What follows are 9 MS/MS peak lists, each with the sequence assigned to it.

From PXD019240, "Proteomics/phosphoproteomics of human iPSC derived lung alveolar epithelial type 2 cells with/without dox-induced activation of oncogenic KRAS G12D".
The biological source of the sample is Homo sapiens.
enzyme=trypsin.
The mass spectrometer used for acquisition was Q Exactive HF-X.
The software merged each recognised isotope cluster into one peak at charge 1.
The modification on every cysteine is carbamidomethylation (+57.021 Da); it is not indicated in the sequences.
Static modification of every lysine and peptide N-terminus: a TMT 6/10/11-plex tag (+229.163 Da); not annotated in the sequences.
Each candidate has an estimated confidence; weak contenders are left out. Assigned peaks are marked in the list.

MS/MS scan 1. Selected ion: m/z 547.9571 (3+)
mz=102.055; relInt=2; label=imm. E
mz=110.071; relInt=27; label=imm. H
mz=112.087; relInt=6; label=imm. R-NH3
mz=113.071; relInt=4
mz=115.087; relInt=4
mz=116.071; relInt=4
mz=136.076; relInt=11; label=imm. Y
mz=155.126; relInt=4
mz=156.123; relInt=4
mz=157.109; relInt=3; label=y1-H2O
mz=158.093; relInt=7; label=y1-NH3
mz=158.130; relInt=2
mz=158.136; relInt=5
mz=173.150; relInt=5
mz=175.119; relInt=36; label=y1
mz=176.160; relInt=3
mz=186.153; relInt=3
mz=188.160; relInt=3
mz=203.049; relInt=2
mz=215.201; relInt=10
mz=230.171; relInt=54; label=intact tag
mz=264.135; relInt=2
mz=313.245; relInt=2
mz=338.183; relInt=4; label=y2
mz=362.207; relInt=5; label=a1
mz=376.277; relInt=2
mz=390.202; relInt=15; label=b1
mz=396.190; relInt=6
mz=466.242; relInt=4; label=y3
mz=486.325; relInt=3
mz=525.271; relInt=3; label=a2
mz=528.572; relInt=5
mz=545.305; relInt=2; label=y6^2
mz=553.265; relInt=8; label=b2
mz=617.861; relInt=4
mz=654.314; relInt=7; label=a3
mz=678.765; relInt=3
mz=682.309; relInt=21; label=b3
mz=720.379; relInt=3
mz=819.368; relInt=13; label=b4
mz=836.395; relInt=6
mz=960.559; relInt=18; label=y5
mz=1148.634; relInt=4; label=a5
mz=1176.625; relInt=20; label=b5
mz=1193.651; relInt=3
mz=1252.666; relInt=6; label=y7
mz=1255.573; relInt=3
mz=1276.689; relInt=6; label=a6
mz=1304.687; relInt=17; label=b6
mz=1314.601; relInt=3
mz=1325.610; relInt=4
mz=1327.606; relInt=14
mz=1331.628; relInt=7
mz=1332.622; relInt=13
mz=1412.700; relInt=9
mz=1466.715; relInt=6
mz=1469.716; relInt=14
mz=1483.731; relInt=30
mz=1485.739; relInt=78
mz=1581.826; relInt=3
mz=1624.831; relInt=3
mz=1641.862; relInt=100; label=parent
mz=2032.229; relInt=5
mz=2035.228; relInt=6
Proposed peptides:
  CYEHKQYR, 99%

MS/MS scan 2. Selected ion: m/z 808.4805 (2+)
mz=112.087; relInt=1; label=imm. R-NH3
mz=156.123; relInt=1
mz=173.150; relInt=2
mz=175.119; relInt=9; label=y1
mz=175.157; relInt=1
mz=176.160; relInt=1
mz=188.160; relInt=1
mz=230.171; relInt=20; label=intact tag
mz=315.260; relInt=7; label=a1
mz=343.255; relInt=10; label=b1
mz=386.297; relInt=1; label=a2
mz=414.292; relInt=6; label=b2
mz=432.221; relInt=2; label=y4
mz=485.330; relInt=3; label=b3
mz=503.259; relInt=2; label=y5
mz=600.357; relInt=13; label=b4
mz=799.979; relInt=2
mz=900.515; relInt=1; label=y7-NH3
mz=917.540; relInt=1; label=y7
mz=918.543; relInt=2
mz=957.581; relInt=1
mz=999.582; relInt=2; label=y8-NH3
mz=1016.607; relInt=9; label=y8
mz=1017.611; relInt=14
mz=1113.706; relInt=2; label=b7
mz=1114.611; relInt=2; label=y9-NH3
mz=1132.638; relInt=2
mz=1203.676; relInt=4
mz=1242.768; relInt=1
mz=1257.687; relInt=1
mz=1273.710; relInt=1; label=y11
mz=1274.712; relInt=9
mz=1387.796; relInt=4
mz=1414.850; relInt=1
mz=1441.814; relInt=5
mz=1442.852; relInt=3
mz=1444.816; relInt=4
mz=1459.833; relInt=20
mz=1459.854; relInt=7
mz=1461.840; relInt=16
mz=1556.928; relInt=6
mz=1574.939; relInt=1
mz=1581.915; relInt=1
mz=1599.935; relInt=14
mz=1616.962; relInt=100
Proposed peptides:
  LAADVGKAGAER, 99%

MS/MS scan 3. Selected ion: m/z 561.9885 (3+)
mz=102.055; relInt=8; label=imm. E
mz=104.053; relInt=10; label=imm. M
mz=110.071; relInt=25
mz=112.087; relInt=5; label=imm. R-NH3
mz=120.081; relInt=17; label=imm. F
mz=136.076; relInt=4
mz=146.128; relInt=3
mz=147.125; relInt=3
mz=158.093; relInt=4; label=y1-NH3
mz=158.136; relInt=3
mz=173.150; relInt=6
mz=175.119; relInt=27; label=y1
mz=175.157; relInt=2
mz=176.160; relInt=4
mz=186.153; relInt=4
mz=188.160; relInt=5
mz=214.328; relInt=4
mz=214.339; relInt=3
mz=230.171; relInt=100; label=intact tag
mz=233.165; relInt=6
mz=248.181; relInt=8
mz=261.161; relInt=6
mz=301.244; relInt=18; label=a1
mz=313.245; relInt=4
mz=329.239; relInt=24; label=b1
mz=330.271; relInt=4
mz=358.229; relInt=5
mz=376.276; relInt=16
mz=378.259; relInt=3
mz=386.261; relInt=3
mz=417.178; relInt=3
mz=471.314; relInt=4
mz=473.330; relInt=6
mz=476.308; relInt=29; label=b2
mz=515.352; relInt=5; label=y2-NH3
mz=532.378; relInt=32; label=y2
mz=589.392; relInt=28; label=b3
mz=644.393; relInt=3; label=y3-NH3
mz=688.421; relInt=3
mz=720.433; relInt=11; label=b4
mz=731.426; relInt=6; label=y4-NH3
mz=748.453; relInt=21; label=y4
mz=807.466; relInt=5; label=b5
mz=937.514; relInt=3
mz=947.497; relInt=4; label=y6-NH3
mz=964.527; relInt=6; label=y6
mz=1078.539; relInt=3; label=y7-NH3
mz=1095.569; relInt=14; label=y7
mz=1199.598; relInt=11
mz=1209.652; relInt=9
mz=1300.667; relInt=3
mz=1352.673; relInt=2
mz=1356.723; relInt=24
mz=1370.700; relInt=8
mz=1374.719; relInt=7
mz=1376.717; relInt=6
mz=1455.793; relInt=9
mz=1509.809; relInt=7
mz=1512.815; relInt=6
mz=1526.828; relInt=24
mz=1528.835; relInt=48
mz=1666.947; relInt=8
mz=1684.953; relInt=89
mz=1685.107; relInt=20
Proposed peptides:
  VFLMSESEKR, 99%

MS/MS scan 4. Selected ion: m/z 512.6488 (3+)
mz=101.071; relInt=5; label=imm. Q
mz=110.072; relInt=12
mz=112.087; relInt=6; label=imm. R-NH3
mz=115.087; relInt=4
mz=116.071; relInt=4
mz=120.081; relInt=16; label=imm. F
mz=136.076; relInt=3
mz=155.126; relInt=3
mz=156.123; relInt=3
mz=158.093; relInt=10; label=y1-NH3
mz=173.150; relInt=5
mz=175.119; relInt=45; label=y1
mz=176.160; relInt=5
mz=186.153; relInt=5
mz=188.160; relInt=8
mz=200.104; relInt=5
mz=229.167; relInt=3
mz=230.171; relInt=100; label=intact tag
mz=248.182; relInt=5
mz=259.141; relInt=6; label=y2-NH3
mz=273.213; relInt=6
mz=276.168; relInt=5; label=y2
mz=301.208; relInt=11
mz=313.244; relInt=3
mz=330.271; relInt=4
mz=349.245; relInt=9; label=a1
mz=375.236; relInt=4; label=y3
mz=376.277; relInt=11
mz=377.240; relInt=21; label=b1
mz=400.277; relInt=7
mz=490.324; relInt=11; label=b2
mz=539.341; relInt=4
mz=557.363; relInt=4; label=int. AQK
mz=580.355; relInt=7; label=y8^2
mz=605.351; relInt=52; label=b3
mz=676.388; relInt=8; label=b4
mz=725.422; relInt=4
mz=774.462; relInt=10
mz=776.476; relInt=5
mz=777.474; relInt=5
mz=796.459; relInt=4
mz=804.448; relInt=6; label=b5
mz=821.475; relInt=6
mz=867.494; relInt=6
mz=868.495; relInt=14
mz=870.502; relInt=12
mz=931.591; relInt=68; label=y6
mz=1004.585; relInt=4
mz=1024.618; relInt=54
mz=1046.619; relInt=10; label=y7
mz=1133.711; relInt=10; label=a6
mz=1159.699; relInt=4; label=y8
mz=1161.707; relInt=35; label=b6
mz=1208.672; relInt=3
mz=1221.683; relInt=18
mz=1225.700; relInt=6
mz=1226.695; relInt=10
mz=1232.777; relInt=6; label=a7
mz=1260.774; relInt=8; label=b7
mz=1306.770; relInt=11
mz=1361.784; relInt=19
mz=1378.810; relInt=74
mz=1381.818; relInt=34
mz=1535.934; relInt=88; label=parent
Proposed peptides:
  FLDAQKVTR, 99%

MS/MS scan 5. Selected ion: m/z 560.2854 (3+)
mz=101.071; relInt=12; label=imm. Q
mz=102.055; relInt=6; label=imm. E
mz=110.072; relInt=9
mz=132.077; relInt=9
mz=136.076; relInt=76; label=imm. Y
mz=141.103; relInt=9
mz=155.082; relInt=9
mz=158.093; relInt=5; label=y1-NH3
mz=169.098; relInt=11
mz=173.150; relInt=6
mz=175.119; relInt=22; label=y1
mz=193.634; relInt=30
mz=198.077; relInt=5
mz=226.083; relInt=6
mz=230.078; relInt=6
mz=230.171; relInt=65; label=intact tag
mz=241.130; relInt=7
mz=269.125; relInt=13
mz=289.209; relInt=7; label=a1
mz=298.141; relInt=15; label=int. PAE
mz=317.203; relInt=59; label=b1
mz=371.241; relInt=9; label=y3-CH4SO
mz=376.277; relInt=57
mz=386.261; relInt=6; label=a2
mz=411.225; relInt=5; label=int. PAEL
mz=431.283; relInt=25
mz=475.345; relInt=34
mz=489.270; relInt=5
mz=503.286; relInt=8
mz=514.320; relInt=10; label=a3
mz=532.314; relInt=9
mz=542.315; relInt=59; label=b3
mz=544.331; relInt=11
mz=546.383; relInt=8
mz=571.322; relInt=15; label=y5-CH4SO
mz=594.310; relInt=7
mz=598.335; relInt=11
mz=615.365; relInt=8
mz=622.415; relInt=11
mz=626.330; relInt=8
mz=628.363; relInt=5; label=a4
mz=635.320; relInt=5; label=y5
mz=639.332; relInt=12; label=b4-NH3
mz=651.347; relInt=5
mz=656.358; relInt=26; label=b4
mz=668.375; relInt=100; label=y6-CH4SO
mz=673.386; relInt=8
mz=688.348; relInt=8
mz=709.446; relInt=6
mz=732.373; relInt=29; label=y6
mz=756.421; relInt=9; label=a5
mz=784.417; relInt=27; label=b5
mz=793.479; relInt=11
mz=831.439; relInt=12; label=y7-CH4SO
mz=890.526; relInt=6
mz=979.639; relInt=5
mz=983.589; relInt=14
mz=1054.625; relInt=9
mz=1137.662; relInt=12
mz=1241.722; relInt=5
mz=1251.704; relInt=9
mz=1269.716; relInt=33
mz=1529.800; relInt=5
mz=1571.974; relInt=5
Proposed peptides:
  SPQNQYPAELM[+15.9949]R, 99%

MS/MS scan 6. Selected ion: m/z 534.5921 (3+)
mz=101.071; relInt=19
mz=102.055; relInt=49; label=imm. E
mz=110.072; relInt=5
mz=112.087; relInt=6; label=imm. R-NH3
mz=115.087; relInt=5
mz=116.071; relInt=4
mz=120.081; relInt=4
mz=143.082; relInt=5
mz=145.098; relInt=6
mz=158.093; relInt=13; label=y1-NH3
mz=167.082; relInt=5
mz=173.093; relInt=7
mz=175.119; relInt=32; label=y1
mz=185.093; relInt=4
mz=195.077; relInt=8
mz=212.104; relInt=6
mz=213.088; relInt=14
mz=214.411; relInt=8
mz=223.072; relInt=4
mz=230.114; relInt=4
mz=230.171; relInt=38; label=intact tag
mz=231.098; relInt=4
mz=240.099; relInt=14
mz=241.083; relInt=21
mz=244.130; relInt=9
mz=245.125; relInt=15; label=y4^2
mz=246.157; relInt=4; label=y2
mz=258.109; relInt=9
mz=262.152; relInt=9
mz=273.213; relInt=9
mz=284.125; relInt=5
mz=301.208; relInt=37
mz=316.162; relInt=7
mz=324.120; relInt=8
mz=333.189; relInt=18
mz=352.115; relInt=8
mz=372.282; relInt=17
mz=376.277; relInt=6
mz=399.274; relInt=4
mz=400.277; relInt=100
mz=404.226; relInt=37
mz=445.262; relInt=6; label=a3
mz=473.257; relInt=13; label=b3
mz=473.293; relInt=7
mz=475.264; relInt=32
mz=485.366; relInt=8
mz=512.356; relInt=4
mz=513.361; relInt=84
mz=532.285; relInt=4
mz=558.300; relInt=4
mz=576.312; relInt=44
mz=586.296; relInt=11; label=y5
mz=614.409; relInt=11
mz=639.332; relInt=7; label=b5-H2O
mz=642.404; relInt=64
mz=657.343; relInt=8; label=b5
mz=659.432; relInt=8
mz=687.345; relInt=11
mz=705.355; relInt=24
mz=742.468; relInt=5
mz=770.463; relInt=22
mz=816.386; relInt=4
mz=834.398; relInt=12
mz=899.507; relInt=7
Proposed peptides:
  DGAPSPMMPNEAR, 90%

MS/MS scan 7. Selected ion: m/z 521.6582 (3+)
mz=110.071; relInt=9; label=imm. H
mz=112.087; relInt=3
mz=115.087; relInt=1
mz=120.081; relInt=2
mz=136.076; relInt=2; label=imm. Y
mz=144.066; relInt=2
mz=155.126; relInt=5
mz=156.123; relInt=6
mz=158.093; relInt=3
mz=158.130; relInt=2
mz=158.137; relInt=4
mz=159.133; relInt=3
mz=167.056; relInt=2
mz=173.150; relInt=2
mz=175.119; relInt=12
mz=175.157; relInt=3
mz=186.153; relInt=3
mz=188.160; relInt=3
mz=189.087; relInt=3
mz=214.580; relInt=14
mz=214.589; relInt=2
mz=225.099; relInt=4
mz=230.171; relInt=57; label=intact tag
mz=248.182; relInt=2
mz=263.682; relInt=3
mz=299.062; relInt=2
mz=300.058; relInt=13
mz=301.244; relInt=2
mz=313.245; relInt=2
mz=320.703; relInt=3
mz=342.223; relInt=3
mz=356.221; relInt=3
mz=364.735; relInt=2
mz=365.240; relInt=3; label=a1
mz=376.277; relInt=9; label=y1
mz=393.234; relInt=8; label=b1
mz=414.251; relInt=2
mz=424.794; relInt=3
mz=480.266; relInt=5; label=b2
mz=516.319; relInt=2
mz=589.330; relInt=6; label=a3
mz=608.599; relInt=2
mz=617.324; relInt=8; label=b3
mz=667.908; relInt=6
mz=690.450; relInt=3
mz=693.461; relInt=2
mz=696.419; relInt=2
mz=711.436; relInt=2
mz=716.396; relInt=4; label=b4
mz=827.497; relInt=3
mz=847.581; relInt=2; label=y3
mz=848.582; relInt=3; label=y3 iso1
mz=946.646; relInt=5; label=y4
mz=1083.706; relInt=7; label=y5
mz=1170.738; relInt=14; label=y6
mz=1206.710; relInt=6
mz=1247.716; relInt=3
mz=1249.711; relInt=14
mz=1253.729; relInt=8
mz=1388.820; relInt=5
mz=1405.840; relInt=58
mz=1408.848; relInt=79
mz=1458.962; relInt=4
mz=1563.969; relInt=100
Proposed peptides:
  YSHVNKK, 90%

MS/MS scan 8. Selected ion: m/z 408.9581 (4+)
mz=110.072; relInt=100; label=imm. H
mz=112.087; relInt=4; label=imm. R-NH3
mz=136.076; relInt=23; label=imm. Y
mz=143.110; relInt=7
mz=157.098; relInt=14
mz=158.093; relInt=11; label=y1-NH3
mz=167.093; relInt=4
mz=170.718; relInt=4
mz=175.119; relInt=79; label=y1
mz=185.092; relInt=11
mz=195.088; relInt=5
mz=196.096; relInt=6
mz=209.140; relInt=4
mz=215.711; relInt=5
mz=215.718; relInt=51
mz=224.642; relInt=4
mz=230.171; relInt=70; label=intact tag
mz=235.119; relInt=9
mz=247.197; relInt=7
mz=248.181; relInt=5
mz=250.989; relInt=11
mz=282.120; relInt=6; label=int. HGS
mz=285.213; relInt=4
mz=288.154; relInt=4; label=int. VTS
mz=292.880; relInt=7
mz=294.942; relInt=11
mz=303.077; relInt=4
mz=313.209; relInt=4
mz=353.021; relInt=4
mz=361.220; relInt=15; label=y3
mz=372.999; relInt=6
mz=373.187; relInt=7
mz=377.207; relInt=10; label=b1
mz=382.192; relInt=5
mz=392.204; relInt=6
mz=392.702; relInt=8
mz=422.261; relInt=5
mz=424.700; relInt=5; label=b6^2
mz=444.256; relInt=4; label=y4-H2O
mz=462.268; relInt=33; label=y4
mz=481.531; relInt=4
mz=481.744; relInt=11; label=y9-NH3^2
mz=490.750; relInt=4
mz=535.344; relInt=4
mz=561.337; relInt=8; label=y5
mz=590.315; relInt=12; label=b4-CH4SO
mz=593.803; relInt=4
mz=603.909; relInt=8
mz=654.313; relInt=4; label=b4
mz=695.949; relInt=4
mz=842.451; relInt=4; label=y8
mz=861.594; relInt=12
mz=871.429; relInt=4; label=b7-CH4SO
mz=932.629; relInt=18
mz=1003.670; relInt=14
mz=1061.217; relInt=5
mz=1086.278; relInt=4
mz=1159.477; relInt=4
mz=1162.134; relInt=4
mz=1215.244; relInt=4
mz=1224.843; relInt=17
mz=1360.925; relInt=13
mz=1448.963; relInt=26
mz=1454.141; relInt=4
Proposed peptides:
  M[+15.9949]YGGHGSHVTSVR, 99%

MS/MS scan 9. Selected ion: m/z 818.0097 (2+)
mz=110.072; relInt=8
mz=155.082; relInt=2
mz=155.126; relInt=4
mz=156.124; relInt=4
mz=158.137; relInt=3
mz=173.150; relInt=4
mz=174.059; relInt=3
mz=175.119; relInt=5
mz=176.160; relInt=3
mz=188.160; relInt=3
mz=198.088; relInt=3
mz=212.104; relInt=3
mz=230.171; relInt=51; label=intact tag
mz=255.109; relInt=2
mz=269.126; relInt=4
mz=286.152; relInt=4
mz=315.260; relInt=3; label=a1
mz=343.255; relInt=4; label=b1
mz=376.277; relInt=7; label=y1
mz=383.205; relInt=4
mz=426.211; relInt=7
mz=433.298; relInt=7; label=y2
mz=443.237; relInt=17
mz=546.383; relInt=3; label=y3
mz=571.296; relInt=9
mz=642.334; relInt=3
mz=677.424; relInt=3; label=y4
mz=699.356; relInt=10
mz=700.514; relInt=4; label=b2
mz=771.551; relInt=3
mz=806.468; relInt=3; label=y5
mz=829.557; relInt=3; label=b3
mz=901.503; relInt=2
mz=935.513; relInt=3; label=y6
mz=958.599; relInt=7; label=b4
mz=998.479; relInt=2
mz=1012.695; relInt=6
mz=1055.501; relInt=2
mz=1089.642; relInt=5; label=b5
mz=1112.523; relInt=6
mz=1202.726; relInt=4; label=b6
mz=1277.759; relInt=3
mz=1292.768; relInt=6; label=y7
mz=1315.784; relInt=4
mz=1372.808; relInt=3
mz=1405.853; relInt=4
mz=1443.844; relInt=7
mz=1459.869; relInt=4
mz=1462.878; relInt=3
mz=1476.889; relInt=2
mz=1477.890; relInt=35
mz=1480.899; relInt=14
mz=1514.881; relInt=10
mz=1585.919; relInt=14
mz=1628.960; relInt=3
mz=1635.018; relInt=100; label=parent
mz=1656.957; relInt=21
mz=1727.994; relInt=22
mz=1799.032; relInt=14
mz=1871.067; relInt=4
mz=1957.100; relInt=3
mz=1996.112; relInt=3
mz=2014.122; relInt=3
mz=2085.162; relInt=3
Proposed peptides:
  LKEEMLGK, 90%